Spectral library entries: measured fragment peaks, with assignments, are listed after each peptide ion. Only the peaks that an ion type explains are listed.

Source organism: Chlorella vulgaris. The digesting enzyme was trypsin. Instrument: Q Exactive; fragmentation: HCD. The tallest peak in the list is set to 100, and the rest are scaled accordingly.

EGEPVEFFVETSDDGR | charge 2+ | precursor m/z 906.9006
102.055 28 a1+
120.081 40 immonium F
158.093 6 y1-NH3+
159.078 7 a2+
169.060 23 b2-H2O+
169.133 93 int PV-CO
175.119 16 y1+
187.071 33 b2+
197.128 60 int PV
199.107 7 int EP-CO
201.123 5 int VE-CO
227.102 15 int EP
229.117 8 int VE
232.140 62 y2+
277.117 6 int EF
298.103 13 b3-H2O+
316.113 14 b3+
326.171 82 int EPV
347.166 35 y3+
395.155 18 b4-H2O+
445.170 5 y4-NH3+
473.237 17 int PVEF
494.224 15 b5-H2O+
512.235 15 b5+
549.226 19 y5+
620.306 13 int PVEFF
623.262 7 b6-H2O+
641.276 7 b6+
650.270 42 y6+
740.340 5 y13-H2O++
749.343 17 y13++
761.298 5 y7-H2O+
779.316 66 y7+
788.347 5 b7+
878.383 72 y8+
1025.452 87 y9+
1172.521 100 y10+
1283.543 6 y11-H2O+
1301.563 83 y11+
1497.681 31 y13+
Posterior probability: 99%